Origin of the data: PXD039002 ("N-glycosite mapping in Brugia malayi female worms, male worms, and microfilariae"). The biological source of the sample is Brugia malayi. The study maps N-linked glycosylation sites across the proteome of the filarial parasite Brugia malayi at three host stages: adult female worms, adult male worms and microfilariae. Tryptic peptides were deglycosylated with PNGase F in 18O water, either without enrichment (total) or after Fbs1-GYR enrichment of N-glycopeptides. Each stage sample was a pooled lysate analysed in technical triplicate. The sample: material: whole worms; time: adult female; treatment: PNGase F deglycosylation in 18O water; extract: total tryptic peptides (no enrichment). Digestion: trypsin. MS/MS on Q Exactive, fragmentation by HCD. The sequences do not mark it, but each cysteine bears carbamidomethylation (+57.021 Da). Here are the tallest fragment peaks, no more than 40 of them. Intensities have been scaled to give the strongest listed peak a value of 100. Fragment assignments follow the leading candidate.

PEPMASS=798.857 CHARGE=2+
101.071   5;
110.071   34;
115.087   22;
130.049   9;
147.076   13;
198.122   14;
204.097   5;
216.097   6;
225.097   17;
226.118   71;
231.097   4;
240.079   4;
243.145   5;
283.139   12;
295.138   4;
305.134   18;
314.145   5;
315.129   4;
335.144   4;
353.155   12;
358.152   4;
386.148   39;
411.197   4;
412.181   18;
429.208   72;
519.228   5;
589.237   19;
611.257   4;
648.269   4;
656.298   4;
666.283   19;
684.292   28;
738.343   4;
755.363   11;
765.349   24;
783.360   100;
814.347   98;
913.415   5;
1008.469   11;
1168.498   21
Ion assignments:
147.076,y(1)
204.097,y(2)
429.208,y(4)
589.237,y(5)
814.347,y(7)
913.415,y(8)
225.097,b(2)
353.155,b(3)
684.292,b(6)
783.360,b(7)
1008.469,b(9)
1168.498,b(10)
130.049,y(1)-17
314.145,y(3)-18
315.129,y(3)-17
411.197,y(4)-18
412.181,y(4)-17
335.144,b(3)-18
666.283,b(6)-18
765.349,b(7)-18
656.298,a(6)
755.363,a(7)
198.122,internal PQ-28
216.097,internal SQ
226.118,internal PQ
231.097,internal TE
283.139,internal PQG
386.148,internal PQC
611.257,internal PQCPQ
101.071,Imm-Q
110.071,Imm-H
Possible identities: {"HSQTTEVPQCPQGQ": "confident, 99%"}
Elemental formula: C64H101N21O25S
Cleavages seen: 8 of 13
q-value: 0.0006
Neutral mass: 1595.699 Da